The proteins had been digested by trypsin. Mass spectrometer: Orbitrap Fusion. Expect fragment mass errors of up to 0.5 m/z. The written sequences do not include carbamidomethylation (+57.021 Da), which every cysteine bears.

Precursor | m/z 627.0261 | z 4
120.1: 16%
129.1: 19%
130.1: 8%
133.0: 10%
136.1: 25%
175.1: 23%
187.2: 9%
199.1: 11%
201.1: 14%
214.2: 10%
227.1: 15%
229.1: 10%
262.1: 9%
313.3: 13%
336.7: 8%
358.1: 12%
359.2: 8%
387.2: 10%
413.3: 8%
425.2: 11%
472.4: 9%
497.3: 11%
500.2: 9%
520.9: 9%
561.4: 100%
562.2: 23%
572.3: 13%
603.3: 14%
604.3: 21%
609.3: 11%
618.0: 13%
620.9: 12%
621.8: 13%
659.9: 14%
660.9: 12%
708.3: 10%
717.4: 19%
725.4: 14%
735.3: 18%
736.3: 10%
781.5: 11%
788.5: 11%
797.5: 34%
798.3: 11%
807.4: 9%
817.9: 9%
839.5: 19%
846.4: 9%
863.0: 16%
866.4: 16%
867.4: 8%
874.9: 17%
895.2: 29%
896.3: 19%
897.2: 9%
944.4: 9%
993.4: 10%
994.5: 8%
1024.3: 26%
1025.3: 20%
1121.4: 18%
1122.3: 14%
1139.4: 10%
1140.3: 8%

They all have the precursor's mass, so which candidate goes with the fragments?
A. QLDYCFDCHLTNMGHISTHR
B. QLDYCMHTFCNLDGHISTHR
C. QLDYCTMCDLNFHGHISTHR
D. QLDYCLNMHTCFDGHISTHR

Option C, QLDYCTMCDLNFHGHISTHR.

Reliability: confident
Fragment matches: 120.1 (Imm-F); 136.1 (Imm-Y); 175.1 (y(1)); 214.2 (a(2)); 413.3 (y(3)); 500.2 (y(4)); 603.3 (y(10)++); 659.9 (y(11)++); 781.5 (b(12)++ or b(6)); 797.5 (y(13)++); 807.4 (y(7)); 863.0 (y(14)++); 944.4 (y(8)); 993.4 (y(16)++)